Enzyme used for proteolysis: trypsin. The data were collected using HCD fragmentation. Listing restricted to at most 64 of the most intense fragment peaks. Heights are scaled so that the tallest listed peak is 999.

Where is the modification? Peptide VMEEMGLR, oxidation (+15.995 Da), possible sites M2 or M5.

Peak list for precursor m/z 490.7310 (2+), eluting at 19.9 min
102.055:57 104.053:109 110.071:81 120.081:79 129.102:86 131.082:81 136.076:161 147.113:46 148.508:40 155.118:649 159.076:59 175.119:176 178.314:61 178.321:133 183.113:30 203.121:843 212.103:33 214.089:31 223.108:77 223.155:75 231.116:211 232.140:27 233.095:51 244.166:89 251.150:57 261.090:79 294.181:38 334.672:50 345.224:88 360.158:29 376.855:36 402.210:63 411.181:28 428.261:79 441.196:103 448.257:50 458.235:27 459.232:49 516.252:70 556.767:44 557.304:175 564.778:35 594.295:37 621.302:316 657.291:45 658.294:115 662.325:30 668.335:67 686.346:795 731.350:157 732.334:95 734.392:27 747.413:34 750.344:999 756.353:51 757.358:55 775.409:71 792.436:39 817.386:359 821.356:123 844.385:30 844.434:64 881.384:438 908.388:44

The signal assigned to b2 at 231.116, y5 at 621.302 and y6 at 750.344 is compatible with M5 and not with M2. The site turns out to be M5: VMEEM[Oxidation]GLR.

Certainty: firm, 99%
Annotation: 750.344 y6, 203.121 a2, 686.346 y6-CH4SO, 881.384 y7, 817.386 y7-CH4SO, 621.302 y5, 231.116 b2, 175.119 y1, 557.304 y5-CH4SO, 104.053 immonium M, 441.196 y7++, 732.334 y6-H2O, 345.224 y3, 261.090 internal ME, 428.261 y4-CH4SO, 102.055 immonium E, 233.095 internal ME-CO, 360.158 b3